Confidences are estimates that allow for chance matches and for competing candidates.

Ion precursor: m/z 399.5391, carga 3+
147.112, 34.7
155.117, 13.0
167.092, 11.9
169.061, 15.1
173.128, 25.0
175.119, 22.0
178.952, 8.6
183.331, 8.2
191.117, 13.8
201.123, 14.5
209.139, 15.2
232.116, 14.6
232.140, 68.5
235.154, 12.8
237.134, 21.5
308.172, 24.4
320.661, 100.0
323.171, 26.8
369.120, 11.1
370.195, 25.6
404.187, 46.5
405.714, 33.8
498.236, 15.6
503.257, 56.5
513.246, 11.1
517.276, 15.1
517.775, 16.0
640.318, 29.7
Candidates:
#1 EGSLAVHVGDGR - 0.99
Modified residues: none; Formula: C49H81N17O18; Calculated monoisotopic mass: 1195.5945 Da; Precursor mass error: +0.8 ppm; Share of listed intensity explained: 70%; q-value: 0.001; Observed mass: 1195.595 Da
Assigned peaks: {"b(2)-H2O": 169.061, "internal-SL-CO": 173.128, "y(1)": 175.119, "internal-SL": 201.123, "internal-VH-CO": 209.139, "y(2)": 232.140, "internal-VH": 237.134, "internal-AVH": 308.172, "y(6)²⁺": 320.661, "y(7)²⁺": 370.195, "y(4)": 404.187, "y(8)²⁺": 405.714, "y(5)": 503.257, "y(6)": 640.318}

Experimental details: The sample was prepared from Arabidopsis thaliana. The proteins had been digested by trypsin.